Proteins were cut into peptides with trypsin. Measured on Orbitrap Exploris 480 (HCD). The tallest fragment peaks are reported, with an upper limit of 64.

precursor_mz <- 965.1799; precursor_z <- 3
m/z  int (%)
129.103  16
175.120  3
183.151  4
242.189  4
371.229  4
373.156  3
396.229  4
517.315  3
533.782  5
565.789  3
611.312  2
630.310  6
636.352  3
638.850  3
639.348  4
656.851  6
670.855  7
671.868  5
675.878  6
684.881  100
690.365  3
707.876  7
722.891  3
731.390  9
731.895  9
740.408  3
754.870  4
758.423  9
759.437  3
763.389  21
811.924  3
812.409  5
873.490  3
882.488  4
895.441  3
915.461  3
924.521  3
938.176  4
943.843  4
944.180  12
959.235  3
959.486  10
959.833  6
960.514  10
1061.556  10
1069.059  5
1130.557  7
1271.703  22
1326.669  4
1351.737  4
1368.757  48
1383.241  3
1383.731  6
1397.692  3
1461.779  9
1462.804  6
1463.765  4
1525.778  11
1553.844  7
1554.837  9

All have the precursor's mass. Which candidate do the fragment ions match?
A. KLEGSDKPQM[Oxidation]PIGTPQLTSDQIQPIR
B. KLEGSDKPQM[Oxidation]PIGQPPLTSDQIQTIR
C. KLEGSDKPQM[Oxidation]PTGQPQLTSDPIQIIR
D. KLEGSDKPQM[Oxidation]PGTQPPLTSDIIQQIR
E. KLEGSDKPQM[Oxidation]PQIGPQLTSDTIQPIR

It is B, KLEGSDKPQM[Oxidation]PIGQPPLTSDQIQTIR.

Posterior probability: 0.99
Matched peaks: 684.88 [y12^2] | 1368.76 [y12] | 1271.70 [y11] | 763.39 [b14^2] | 1525.78 [b14] | 959.49 [parent-17^3] | 960.51 [y8] | 1061.56 [y9] | 1461.78 [b14-64] | 1554.84 [y14 isotope] | 758.42 [b7] | 670.86 [b12^2] | 1553.84 [y14] | 1130.56 [b10] | 630.31 [b6] | 675.88 [y12-18^2] | 882.49 [y16^2] | 1326.67 [y24^2] | 1351.74 [y12-17] | 242.19 [b2] | 371.23 [b3] | 754.87 [b14-17^2] | 396.23 [internal-PIGQ] | 943.84 [parent-64^3] | 811.92 [b15^2] | 873.49 [y7] | 565.79 [b10^2] | 740.41 [b7-18] | 1383.24 [y25^2] | 373.16 [internal-PQM[Oxidation]] | 1397.69 [b13] | 690.37 [b13-18^2] | 175.12 [y1] | 517.32 [y4] | 636.35 [y11^2]